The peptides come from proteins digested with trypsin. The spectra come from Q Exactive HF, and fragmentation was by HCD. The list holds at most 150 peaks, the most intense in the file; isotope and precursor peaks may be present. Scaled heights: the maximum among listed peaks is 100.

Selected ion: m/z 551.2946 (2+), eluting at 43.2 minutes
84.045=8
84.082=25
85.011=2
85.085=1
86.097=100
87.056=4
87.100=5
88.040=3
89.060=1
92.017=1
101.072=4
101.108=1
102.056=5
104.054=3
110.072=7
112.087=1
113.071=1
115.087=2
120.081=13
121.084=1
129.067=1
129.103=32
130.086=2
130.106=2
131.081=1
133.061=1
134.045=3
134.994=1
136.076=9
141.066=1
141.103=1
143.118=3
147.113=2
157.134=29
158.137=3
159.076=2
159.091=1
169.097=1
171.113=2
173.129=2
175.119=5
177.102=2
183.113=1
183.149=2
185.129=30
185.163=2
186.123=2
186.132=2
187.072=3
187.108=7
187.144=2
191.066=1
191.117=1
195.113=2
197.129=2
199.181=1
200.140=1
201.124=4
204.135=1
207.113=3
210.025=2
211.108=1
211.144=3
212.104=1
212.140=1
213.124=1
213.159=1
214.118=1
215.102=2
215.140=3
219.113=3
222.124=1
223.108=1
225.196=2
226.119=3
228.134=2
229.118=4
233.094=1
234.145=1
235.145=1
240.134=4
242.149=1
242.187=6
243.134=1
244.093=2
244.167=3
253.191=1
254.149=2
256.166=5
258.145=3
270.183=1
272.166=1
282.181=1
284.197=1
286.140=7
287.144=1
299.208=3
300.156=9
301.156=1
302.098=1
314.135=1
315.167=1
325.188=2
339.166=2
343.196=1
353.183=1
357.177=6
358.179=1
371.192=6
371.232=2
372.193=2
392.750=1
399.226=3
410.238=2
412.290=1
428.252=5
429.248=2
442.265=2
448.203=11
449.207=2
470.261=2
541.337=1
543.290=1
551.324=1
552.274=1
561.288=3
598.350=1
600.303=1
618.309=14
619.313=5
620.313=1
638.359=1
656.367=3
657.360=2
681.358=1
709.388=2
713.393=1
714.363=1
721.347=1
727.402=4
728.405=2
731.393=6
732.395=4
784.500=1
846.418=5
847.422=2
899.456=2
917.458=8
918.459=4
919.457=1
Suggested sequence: ALADLGLKEGN[Deamidated]
Certainty: firm, 99%
Alternatives: none found
Modified residues: deamidation on N11
Backbone bonds with an ion: 8 of 10
Marked peaks:
  134.05 y1+ +N[Deamidated]
  191.07 y2+ +G
  448.20 y4+ +KE
  561.29 y5+ +L
  618.31 y6+ +G
  731.39 y7+ +L
  846.42 y8+ +D
  917.46 y9+ +A
  185.13 b2+ +AL
  256.17 b3+ +A
  371.19 b4+ +D
  302.10 y3-H2O+
  600.30 y6-H2O+
  714.36 y7-NH3+
  353.18 b4-H2O+
  157.13 a2+
  343.20 a4+
  143.12 int LG-CO
  159.08 int AD-CO
  171.11 int LG
  187.07 int AD
  201.12 int DL-CO
  229.12 int DL
  240.13 int KE-H2O
  242.19 int LK
  258.15 int KE
  284.20 int LGL
  286.14 int DLG
  299.21 int GLK
  300.16 int LAD
  315.17 int KEG
  357.18 int ADLG
  371.23 int LKE
  399.23 int DLGL
  412.29 int LGLK
  428.25 int GLKE
  84.05 immonium E-H2O
  84.08 immonium K-NH3
  86.10 immonium L/I
  88.04 immonium D
  101.11 immonium K
  102.06 immonium E
  85.09 immonium K-NH3 iso1
  87.10 immonium L/I iso1
  158.14 a2+ iso1
  186.13 b2+ iso1
  287.14 int DLG iso1
  301.16 int LAD iso1
  358.18 int ADLG iso1
  372.19 b4+ iso1
  449.21 y4+ iso1
  619.31 y6+ iso1
  620.31 y6+ iso2
  732.40 y7+ iso1
  847.42 y8+ iso1
  918.46 y9+ iso1
  919.46 y9+ iso2